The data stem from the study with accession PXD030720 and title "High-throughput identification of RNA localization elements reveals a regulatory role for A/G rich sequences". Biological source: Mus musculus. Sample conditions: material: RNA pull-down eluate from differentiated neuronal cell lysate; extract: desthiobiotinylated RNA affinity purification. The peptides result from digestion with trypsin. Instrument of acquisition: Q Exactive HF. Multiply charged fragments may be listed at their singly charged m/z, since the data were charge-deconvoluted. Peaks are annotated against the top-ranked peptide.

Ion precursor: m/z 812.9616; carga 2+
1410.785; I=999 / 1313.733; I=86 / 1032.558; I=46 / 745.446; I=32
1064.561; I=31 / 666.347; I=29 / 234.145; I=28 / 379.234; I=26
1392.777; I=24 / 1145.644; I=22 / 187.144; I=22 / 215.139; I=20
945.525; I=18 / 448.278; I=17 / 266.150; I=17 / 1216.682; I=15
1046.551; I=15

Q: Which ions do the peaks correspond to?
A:
- y2, 234.145
- y4, 448.278
- y7, 745.446
- y9, 945.525
- y10, 1032.558
- y11, 1145.644
- y12, 1216.682
- y13, 1313.733
- y14, 1410.785
- b2, 215.139
- b11, 1064.561
- y14-H2O, 1392.777
- b11-H2O, 1046.551
- a2, 187.144
- int(PPA), 266.150
- int(LPPA), 379.234

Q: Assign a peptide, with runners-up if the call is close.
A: {"TLPPAISAEPSITLSK": "firm"}

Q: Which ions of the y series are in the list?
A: y2, y4, y7, y9, y10, y11, y12, y13 and y14.

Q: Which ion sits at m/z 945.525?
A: That peak, m/z 945.525, is y9: the last 9 residues (AEPSITLSK), charge 1+.

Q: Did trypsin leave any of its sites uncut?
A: None.

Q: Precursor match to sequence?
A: The theoretical value, m/z 812.9614, yields a relative error of +0.2 ppm.